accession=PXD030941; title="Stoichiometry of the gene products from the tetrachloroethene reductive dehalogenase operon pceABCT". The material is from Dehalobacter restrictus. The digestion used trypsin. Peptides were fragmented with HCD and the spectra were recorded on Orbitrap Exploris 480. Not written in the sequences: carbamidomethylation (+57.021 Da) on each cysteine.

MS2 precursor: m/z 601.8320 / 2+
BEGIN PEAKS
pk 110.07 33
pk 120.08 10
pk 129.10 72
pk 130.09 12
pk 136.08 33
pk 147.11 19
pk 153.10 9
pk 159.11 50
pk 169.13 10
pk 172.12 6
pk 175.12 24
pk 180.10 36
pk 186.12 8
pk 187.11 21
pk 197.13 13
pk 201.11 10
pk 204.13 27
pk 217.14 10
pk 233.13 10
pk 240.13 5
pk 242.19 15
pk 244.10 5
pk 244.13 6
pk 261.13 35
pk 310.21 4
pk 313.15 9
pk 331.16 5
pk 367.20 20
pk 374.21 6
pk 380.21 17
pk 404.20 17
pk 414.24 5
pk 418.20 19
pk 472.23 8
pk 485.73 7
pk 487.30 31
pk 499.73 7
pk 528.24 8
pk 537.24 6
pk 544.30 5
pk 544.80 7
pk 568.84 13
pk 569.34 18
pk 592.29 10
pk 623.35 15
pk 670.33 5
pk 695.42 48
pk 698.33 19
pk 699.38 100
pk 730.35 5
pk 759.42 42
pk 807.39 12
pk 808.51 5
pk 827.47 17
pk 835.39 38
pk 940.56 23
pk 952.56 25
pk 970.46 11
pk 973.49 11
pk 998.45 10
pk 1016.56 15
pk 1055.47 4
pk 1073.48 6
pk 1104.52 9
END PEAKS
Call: SVGSLPM[Oxidation]VQLR, probability 99%
Molecular formula: C51H91N15O16S; Precursor error: +0.5 ppm; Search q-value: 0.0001; Organism: Dehalobacter restrictus; Measured neutral mass: 1201.649 Da
Ion assignments: 159.11 a2 | 175.12 y1 | 187.11 b2 | 244.13 b3 | 313.15 b4-H2O | 331.16 b4 | 380.21 y6^2 | 695.42 y6-CH4SO | 759.42 y6 | 808.51 y7-CH4SO | 952.56 y9-CH4SO | 1016.56 y9